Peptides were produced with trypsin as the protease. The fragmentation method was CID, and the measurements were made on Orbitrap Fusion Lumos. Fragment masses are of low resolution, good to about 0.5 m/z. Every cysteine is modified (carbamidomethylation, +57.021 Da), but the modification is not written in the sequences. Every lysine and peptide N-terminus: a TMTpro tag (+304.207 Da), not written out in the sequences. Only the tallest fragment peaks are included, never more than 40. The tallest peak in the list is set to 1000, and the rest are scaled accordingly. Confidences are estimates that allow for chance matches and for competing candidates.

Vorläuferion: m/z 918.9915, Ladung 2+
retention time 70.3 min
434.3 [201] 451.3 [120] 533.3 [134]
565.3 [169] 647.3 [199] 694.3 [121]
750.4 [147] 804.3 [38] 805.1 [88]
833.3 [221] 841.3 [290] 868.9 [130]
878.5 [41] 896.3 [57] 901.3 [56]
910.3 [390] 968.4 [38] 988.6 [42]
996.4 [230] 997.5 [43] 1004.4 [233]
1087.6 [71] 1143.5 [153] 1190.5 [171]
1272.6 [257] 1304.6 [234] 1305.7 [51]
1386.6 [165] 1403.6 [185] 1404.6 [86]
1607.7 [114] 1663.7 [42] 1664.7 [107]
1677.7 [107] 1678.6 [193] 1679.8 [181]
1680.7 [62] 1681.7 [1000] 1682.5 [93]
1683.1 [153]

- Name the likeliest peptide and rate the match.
  EVNWYFENK, 0.99

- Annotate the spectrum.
  b1 at 434.3, y1 at 451.3, b2 at 533.3, y2 at 565.3, b3 at 647.3, y3 at 694.3, b4 at 833.3, y4 at 841.3, parent-H2O^2 at 910.3, a5 at 968.4, b5 at 996.4, b5 M+1 at 997.5, y5 at 1004.4, b6 at 1143.5, y6 at 1190.5, b7 at 1272.6, y7 at 1304.6, y7 M+1 at 1305.7, b8 at 1386.6, y8 at 1403.6, y8 M+1 at 1404.6

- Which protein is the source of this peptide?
  Titin (TTN, Q8WZ42), residues 4317 to 4325.